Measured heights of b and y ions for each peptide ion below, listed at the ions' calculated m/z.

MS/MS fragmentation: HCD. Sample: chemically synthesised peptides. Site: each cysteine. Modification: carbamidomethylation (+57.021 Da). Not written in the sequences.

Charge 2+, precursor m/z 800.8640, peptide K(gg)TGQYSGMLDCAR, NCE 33
1. 175.119 0.10 (y1)
2. 246.156 0.05 (y2)
3. 344.193 0.18 (b2)
4. 406.187 0.31 (y3)
5. 521.214 0.16 (y4)
6. 529.273 0.10 (b4)
7. 634.298 0.15 (y5)
8. 692.336 0.05 (b5)
9. 765.338 0.09 (y6)
10. 822.360 0.40 (y7)
11. 909.392 0.61 (y8)
12. 1072.455 0.76 (y9)
13. 1200.514 0.13 (y10)
14. 1257.535 1.00 (y11)
15. 1358.583 0.40 (y12)

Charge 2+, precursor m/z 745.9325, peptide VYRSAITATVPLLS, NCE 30
1. 219.134 0.16 (y2)
2. 332.218 0.02 (y3)
3. 396.224 0.01 (b7^2+)
4. 419.240 0.01 (b3)
5. 429.271 0.63 (y4)
6. 431.743 0.02 (b8^2+)
7. 482.267 0.10 (b9^2+)
8. 528.339 0.03 (y5)
9. 531.801 0.03 (b10^2+)
10. 580.327 0.10 (b11^2+)
11. 690.393 0.07 (b6)
12. 693.411 0.01 (b13^2+)
13. 791.441 0.03 (b7)
14. 862.478 0.06 (b8)
15. 963.526 0.20 (b9)
16. 1062.594 1.00 (b10)
17. 1272.731 0.17 (b12)

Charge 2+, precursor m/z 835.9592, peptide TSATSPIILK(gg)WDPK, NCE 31
1. 147.113 0.08 (y1)
2. 189.087 0.18 (b2)
3. 244.166 0.95 (y2)
4. 260.124 0.14 (b3)
5. 359.193 0.06 (y3)
6. 361.172 0.14 (b4)
7. 448.204 0.08 (b5)
8. 545.272 0.22 (y4)
9. 612.361 0.23 (y9^2+)
10. 655.877 0.08 (y10^2+)
11. 658.341 0.10 (b7)
12. 771.425 0.08 (b8)
13. 787.410 0.23 (y5)
14. 884.509 0.05 (b9)
15. 900.494 0.43 (y6)
16. 1013.578 0.32 (y7)
17. 1126.662 0.16 (y8)
18. 1223.715 1.00 (y9)
19. 1310.747 0.30 (y10)
20. 1312.726 0.08 (b11)
21. 1411.794 0.07 (y11)
22. 1427.753 0.05 (b12)

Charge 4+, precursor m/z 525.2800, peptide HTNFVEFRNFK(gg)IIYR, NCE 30
1. 175.119 0.06 (y1)
2. 239.114 0.08 (b2)
3. 282.679 0.01 (y4^2+)
4. 300.150 0.03 (b5^2+)
5. 338.182 0.17 (y2)
6. 353.157 0.15 (b3)
7. 403.748 0.02 (y5^2+)
8. 451.266 0.37 (y3)
9. 477.282 0.01 (y6^2+)
10. 500.225 0.58 (b4)
11. 512.257 0.02 (b11^3+)
12. 516.257 0.03 (b8^2+)
13. 564.350 0.37 (y4)
14. 573.278 0.03 (b9^2+)
15. 599.294 0.07 (b5)
16. 612.354 0.06 (y8^2+)
17. 646.812 0.13 (b10^2+)
18. 685.888 0.35 (y9^2+)
19. 728.336 0.04 (b6)
20. 750.410 1.00 (y10^2+)
21. 767.881 0.08 (b11^2+)
22. 799.944 0.07 (y11^2+)
23. 806.488 0.02 (y5)
24. 824.423 0.02 (b12^2+)
25. 873.478 0.02 (y12^2+)

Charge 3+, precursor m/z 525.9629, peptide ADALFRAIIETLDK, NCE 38
1. 147.113 0.54 (y1)
2. 187.071 0.87 (b2)
3. 258.108 0.34 (b3)
4. 262.140 1.00 (y2)
5. 337.685 0.03 (b6^2+)
6. 359.703 0.02 (y6^2+)
7. 371.193 0.02 (b4)
8. 375.224 0.26 (y3)
9. 416.245 0.03 (y7^2+)
10. 476.271 0.33 (y4)
11. 529.814 0.07 (y9^2+)
12. 603.348 0.52 (y10^2+)
13. 605.314 0.21 (y5)
14. 659.890 0.34 (y11^2+)
15. 674.362 0.09 (b6)
16. 695.409 0.62 (y12^2+)
17. 718.398 0.20 (y6)
18. 745.399 0.12 (b7)
19. 752.922 0.32 (y13^2+)
20. 831.482 0.10 (y7)
21. 858.483 0.06 (b8)
22. 902.519 0.05 (y8)
23. 971.567 0.04 (b9)
24. 1058.620 0.02 (y9)

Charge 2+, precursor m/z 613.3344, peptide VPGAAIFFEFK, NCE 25
1. 147.113 0.02 (y1)
2. 197.128 0.05 (b2)
3. 254.150 0.01 (b3)
4. 294.181 0.07 (y2)
5. 325.187 0.03 (b4)
6. 396.224 0.02 (b5)
7. 423.224 0.01 (y3)
8. 509.308 0.02 (b6)
9. 563.800 1.00 (y10^2+)
10. 570.292 0.02 (y4)
11. 717.361 0.07 (y5)
12. 830.445 0.05 (y6)
13. 901.482 0.08 (y7)
14. 932.488 0.04 (b9)
15. 972.519 0.03 (y8)
16. 1029.540 0.18 (y9)
17. 1126.593 0.05 (y10)

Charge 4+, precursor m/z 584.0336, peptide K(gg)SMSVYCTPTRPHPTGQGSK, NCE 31
1. 147.113 0.05 (y1)
2. 291.166 0.03 (y3)
3. 330.177 0.08 (b2)
4. 337.677 0.45 (y7^2+)
5. 406.206 0.02 (y8^2+)
6. 421.558 0.06 (y12^3+)
7. 455.241 0.03 (y13^3+)
8. 461.218 0.06 (b3)
9. 476.246 0.08 (y5)
10. 508.584 0.03 (y14^3+)
11. 548.250 0.10 (b4)
12. 562.939 0.15 (y15^3+)
13. 577.294 0.09 (y6)
14. 595.962 0.04 (y16^3+)
15. 624.972 0.11 (y17^3+)
16. 631.834 1.00 (y12^2+)
17. 647.318 0.34 (b5)
18. 668.652 0.16 (y18^3+)
19. 674.347 0.21 (y7)
20. 682.357 0.54 (y13^2+)
21. 697.663 0.06 (y19^3+)
22. 729.674 0.03 (b19^3+)
23. 762.373 0.63 (y14^2+)
24. 810.381 0.13 (b6)
25. 830.390 0.15 (b13^2+)
26. 843.904 0.41 (y15^2+)
27. 893.439 0.11 (y16^2+)
28. 908.458 0.03 (y9)
29. 936.955 0.19 (y17^2+)
30. 1045.991 0.02 (y19^2+)